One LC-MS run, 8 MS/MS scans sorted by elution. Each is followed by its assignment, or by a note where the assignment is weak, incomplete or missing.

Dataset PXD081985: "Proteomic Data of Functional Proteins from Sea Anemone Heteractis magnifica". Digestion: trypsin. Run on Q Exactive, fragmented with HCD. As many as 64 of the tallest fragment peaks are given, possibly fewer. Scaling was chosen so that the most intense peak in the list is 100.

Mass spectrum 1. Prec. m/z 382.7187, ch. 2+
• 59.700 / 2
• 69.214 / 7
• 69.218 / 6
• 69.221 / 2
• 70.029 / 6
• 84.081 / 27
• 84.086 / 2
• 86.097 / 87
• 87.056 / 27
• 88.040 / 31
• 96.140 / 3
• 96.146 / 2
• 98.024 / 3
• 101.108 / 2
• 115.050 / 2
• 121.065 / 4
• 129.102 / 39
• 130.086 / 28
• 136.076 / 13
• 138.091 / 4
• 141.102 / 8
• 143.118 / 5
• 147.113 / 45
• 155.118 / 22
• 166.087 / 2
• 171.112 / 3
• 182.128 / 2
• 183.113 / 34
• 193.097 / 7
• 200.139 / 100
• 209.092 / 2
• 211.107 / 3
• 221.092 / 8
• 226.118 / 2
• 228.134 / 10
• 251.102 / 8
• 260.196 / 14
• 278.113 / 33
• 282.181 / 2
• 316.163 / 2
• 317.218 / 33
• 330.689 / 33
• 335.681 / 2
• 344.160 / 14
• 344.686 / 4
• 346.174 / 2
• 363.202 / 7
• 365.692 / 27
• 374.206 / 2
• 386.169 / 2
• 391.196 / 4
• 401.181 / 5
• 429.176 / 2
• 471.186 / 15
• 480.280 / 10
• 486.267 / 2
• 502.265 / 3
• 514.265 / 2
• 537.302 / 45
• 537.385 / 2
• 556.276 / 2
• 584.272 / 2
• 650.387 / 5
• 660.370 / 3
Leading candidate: NLGYGLK
How sure: 99%
Neutral mass: 763.423 Da
Labelled peaks:
* 84.081 = immonium K-17
* 86.097 = immonium L/I
* 87.056 = a1
* 101.108 = immonium K
* 129.102 = y1-18
* 130.086 = y1-17
* 136.076 = immonium Y
* 143.118 = LG-28 internal
* 147.113 = y1
* 171.112 = LG internal
* 193.097 = GY-28 internal
* 200.139 = a2
* 211.107 = b2-17
* 221.092 = GY internal
* 228.134 = b2
* 260.196 = y2
* 278.113 = GYG internal
* 317.218 = y3
* 374.206 = p-17^2+
* 391.196 = LGYG internal
* 480.280 = y4
* 537.302 = y5
* 650.387 = y6

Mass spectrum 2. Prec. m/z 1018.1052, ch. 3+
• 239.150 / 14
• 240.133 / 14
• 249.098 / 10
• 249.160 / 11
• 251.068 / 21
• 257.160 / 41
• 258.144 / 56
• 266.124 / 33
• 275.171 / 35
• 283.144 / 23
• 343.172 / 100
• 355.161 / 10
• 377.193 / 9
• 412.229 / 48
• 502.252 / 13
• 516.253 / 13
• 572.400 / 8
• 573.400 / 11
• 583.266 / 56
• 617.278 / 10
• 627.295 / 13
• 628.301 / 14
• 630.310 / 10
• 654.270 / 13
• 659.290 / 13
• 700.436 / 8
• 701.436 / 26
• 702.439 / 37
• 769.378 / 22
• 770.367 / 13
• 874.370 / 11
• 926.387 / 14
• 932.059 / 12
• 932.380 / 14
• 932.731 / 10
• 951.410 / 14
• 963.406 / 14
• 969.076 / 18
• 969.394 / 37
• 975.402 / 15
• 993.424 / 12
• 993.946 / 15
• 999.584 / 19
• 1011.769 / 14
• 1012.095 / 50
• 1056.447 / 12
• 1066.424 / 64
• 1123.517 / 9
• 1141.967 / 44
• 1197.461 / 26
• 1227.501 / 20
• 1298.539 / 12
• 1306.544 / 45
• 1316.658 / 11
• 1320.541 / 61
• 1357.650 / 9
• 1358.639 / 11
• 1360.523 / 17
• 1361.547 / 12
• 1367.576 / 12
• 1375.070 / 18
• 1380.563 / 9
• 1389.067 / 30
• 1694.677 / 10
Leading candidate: RADQGMYEDMYYGNPYRGDNGWHQK picked at isotope +1
How sure: 90%
Neutral mass: 3051.294 Da (M+1 peak)
Labelled peaks:
* 257.160 = y2-18
* 258.144 = y2-17
* 266.124 = HQ internal
* 275.171 = y2
* 343.172 = b3
* 377.193 = YRG internal
* 412.229 = y3
* 659.290 = b6
* 769.378 = y6
* 951.410 = b8
* 969.394 = b16-17^2+
* 993.424 = y16^2+
* 1011.769 = p-18^3+
* 1012.095 = p-17^3+
* 1066.424 = b9
* 1141.967 = b19^2+
* 1197.461 = b10
* 1227.501 = b21^2+
* 1320.541 = b22^2+
* 1357.650 = y11
* 1360.523 = b11
* 1380.563 = b23-17^2+
* 1389.067 = b23^2+
* 1694.677 = b14

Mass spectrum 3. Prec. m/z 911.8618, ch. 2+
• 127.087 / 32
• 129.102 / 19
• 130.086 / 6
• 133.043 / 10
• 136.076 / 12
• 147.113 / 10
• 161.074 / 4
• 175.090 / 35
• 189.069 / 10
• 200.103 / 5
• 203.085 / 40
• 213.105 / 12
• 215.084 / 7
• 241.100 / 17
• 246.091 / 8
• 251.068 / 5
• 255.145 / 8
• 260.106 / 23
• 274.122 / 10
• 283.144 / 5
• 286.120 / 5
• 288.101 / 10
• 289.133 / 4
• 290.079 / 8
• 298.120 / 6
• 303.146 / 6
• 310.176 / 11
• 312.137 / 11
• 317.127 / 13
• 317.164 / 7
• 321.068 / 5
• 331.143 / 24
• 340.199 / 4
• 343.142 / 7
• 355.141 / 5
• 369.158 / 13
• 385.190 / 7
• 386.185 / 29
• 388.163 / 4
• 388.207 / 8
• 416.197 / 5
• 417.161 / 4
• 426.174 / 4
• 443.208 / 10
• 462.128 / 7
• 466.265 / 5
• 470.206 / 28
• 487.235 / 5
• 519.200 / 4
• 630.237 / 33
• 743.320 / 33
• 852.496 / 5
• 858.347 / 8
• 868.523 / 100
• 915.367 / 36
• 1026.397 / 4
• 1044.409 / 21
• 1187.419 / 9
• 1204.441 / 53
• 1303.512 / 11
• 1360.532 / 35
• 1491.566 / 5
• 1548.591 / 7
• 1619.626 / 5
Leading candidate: AMAGMGVC[+57.0215]EGDLC[+57.0215]C[+57.0215]YK picked at isotope +1
How sure: 99%
Neutral mass: 1821.709 Da (M+1 peak)
Labelled peaks:
* 129.102 = y1-18
* 130.086 = y1-17
* 133.043 = immonium C(cam)
* 136.076 = immonium Y
* 147.113 = y1
* 161.074 = GM-28 internal
* 175.090 = a2
* 189.069 = GM internal
* 203.085 = b2
* 246.091 = GMG internal
* 260.106 = VC[+57.0215] internal
* 274.122 = b3
* 290.079 = C[+57.0215]E internal
* 303.146 = a4
* 310.176 = y2
* 317.127 = GVC[+57.0215] internal
* 321.068 = C[+57.0215]C[+57.0215] internal
* 331.143 = b4
* 462.128 = C[+57.0215]EGD internal
* 470.206 = y3
* 519.200 = b6
* 630.237 = y4
* 743.320 = y5
* 858.347 = y6
* 915.367 = y7
* 1026.397 = y8-18
* 1044.409 = y8
* 1187.419 = y9-17
* 1204.441 = y9
* 1303.512 = y10
* 1360.532 = y11
* 1491.566 = y12
* 1548.591 = y13
* 1619.626 = y14

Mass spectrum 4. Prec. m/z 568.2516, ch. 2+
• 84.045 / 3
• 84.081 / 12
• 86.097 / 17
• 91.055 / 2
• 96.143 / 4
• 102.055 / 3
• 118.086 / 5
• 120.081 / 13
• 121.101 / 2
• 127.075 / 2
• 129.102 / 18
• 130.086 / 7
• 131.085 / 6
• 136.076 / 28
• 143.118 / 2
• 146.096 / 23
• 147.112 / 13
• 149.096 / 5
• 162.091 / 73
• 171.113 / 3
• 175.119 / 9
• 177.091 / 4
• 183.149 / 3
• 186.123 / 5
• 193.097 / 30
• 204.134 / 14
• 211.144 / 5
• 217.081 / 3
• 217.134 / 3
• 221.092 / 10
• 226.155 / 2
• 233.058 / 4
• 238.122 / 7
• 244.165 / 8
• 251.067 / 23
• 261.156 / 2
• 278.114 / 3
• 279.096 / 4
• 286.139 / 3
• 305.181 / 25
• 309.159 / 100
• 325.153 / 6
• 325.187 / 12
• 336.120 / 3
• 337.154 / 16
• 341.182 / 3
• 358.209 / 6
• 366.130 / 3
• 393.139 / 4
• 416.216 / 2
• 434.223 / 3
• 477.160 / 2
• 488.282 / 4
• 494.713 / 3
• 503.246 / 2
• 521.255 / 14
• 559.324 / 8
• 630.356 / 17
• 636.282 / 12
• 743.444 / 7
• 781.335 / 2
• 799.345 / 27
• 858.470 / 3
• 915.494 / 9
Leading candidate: [+26.0157]-FYYDSETGK
How sure: 75%
Neutral mass: 1134.489 Da
Labelled peaks:
* 84.045 = immonium E-18
* 84.081 = immonium K-17
* 102.055 = immonium E
* 120.081 = immonium F
* 129.102 = y1-18
* 130.086 = y1-17
* 136.076 = immonium Y
* 146.096 = a1
* 147.112 = y1
* 186.123 = y2-18
* 204.134 = y2
* 217.081 = SE internal
* 279.096 = YD internal
* 305.181 = y3
* 309.159 = a2
* 337.154 = b2
* 366.130 = YDS internal
* 416.216 = y4-18
* 434.223 = y4
* 503.246 = y5-18
* 521.255 = y5
* 636.282 = y6
* 781.335 = y7-18
* 799.345 = y7

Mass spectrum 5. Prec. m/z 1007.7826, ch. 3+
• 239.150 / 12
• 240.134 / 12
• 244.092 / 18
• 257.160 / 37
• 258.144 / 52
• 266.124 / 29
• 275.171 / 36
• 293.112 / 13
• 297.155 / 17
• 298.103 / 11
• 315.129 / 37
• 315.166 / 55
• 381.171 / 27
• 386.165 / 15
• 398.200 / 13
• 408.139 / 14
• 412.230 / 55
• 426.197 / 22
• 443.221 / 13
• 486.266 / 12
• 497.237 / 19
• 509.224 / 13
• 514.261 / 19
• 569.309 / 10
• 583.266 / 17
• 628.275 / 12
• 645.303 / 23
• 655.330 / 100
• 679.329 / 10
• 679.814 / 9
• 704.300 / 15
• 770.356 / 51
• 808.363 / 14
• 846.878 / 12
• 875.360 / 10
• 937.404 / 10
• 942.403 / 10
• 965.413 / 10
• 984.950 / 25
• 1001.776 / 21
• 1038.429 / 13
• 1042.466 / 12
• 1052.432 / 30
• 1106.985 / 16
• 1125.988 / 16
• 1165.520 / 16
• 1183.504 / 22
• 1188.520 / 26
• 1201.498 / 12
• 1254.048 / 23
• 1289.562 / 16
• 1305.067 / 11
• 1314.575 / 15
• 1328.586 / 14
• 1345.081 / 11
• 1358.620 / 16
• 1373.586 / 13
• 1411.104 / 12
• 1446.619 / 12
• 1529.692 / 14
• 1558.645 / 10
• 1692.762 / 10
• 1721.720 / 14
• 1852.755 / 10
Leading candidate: KADQAMYEDLYYGNPYRGDN[+0.9840]GWHQK picked at isotope +1
How sure: 90%
Neutral mass: 3020.326 Da (M+1 peak)
Labelled peaks:
* 244.092 = DQ internal
* 257.160 = y2-18
* 258.144 = y2-17
* 266.124 = HQ internal
* 275.171 = y2
* 293.112 = YE internal
* 297.155 = b3-18
* 315.129 = ADQ internal
* 315.166 = b3
* 386.165 = ADQA internal
* 408.139 = YED internal
* 412.230 = y3
* 426.197 = b4-17
* 443.221 = b4
* 486.266 = a5
* 497.237 = b5-17
* 509.224 = GWHQ internal
* 514.261 = b5
* 583.266 = b10^2+
* 628.275 = b6-17
* 645.303 = b6
* 655.330 = y5
* 679.814 = y11^2+
* 704.300 = PYRGDN[+0.9840] internal
* 770.356 = y6
* 808.363 = b7
* 846.878 = y14^2+
* 937.404 = b8
* 942.403 = y8
* 984.950 = y16^2+
* 1001.776 = p-17^3+
* 1042.466 = y17^2+
* 1052.432 = b9
* 1106.985 = y18^2+
* 1125.988 = b19^2+
* 1165.520 = b10
* 1183.504 = b20^2+
* 1188.520 = y19^2+
* 1254.048 = y20^2+
* 1289.562 = y21^2+
* 1305.067 = b22^2+
* 1328.586 = b11
* 1345.081 = y22-17^2+
* 1358.620 = y11
* 1373.586 = b23^2+
* 1411.104 = y23^2+
* 1446.619 = y24^2+
* 1529.692 = y13
* 1692.762 = y14

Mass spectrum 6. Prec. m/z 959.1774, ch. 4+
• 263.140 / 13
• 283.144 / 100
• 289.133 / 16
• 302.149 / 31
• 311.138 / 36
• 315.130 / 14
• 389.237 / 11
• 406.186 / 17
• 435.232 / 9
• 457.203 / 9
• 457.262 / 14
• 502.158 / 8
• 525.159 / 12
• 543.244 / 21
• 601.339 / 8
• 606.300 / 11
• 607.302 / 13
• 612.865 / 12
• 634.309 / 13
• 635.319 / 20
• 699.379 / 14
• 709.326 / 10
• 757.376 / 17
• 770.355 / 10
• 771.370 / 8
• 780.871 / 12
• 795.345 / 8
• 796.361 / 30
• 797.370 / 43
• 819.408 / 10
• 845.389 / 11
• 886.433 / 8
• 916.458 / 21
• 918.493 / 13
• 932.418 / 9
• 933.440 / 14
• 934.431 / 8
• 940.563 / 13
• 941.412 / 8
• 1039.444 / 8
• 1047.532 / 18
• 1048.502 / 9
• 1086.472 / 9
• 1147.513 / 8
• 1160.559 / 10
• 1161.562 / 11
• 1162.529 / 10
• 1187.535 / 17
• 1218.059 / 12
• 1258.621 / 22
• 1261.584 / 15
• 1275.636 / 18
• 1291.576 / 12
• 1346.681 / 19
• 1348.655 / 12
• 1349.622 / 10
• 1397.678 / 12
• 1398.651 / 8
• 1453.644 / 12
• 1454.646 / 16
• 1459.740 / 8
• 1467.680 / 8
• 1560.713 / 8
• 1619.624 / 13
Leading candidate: RFYFDSETGKC[+57.0215]TPFIYGGC[+57.0215]GGNGNNFETLHAC[+57.0215]R picked at isotope +1
How sure: 55%
Neutral mass: 3832.680 Da (M+1 peak)
Labelled peaks:
* 406.186 = y3
* 543.244 = y4
* 757.376 = y6
* 795.345 = b13^2+
* 886.433 = y7
* 1086.472 = b9-17
* 1147.513 = y9
* 1261.584 = y10

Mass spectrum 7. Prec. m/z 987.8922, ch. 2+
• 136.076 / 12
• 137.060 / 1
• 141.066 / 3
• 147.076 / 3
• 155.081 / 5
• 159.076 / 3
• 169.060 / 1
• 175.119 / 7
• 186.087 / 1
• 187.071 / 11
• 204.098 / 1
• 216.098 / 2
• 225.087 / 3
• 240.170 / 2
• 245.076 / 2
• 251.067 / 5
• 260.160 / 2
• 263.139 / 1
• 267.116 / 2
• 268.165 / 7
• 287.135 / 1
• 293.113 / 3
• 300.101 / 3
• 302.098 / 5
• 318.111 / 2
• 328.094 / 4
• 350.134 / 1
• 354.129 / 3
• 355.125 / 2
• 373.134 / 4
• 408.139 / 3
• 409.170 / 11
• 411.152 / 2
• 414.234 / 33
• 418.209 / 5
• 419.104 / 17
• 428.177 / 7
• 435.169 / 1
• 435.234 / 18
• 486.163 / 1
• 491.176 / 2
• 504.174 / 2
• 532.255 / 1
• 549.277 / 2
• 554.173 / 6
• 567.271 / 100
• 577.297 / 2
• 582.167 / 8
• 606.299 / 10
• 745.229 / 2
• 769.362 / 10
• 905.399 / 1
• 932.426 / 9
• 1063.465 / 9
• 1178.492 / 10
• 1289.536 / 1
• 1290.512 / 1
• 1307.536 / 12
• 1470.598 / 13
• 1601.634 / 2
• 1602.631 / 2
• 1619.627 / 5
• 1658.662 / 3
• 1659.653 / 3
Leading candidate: ADQ[+0.9840]GMYEDMYYGNPYR picked at isotope +1
How sure: 90%
Neutral mass: 1973.770 Da (M+1 peak)
Labelled peaks:
* 136.076 = immonium Y
* 159.076 = a2
* 169.060 = b2-18
* 175.119 = y1
* 187.071 = b2
* 302.098 = DQ[+0.9840]G internal
* 318.111 = Q[+0.9840]GM internal
* 355.125 = b4-18
* 373.134 = b4
* 408.139 = YED internal
* 418.209 = y3-17
* 435.234 = y3
* 486.163 = b5-18
* 504.174 = b5
* 532.255 = y4-17
* 549.277 = y4
* 606.299 = y5
* 769.362 = y6
* 932.426 = y7
* 1063.465 = y8
* 1178.492 = y9
* 1289.536 = y10-18
* 1290.512 = y10-17
* 1307.536 = y10
* 1470.598 = y11
* 1601.634 = y12
* 1602.631 = y12 M+1
* 1658.662 = y13
* 1659.653 = y13 M+1

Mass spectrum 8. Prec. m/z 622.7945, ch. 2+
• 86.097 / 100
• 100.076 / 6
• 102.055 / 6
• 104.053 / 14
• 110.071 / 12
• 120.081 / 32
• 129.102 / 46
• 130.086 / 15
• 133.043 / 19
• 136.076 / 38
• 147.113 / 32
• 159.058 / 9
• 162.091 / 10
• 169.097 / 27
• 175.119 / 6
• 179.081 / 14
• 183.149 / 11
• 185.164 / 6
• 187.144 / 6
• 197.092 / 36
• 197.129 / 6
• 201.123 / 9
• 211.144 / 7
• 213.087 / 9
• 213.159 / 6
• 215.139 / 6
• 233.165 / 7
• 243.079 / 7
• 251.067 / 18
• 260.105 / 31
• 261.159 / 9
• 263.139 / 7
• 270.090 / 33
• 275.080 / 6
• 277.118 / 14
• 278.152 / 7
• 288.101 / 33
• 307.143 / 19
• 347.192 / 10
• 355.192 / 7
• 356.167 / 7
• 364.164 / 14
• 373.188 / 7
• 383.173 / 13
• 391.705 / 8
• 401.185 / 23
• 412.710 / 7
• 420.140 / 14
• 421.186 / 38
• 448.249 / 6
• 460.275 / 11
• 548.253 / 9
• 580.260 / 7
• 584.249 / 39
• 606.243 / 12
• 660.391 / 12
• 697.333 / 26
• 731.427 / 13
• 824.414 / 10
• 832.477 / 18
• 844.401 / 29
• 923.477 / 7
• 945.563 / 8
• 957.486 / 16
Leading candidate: [+26.0157]-C[+57.0215]TLFLYGGC[+57.0215]K
How sure: 85%
Neutral mass: 1243.574 Da
Labelled peaks:
* 86.097 = immonium L/I
* 120.081 = immonium F
* 129.102 = y1-18
* 130.086 = y1-17
* 133.043 = immonium C(cam)
* 136.076 = immonium Y
* 147.113 = y1
* 159.058 = a1
* 187.144 = TL-28 internal
* 197.129 = TL-18 internal
* 215.139 = TL internal
* 233.165 = LF-28 internal
* 260.105 = a2
* 261.159 = LF internal
* 270.090 = b2-18
* 275.080 = GGC[+57.0215] internal
* 288.101 = b2
* 307.143 = y2
* 364.164 = y3
* 373.188 = a3
* 383.173 = b3-18
* 401.185 = b3
* 421.186 = y4
* 548.253 = b4
* 584.249 = y5
* 697.333 = y6
* 844.401 = y7
* 957.486 = y8